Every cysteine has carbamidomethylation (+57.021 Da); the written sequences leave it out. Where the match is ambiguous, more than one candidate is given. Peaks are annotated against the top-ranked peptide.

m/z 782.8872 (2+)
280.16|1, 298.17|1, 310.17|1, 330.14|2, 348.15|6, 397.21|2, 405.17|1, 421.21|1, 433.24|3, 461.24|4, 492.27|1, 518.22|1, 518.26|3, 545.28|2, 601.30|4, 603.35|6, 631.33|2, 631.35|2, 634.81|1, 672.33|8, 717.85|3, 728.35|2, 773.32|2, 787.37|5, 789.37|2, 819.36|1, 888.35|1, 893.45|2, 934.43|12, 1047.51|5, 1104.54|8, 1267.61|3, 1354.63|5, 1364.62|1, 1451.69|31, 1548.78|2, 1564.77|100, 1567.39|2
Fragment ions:
310.17 y2 +YK
397.21 y3 +S
601.30 y5 +GF
672.33 y6 +A
787.37 y7 +D
934.43 y8 +F
1047.51 y9 +L
1104.54 y10 +G
1267.61 y11 +Y
1354.63 y12 +S
1451.69 y13 +P
298.17 b3 +LPS
461.24 b4 +Y
518.26 b5 +G
631.35 b6 +L
893.45 b8 +FD
280.16 b3-H2O
433.24 a4
603.35 a6
1564.77 parent
348.15 int. PSY
421.21 int. SYGL
Plausible peptides:
#1 LPSYGLFDAGFSYK - near certain
Formula: C76H105N15O21
Monoisotopic mass: 1563.7609 Da
Mass error: -0.7 ppm
Explained intensity: 89%
Bond coverage: 11 of 13
Measured neutral mass: 1563.760 Da
Termini: one end was not made by the enzyme
Order not fixed by the main ion series: G10-F11, Y13-K14

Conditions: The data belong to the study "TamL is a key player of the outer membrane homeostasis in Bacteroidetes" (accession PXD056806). The sample originates from Flavobacterium johnsoniae. Sample conditions: medium: CYE medium. The enzyme used for digestion was trypsin. Measured on timsTOF Pro.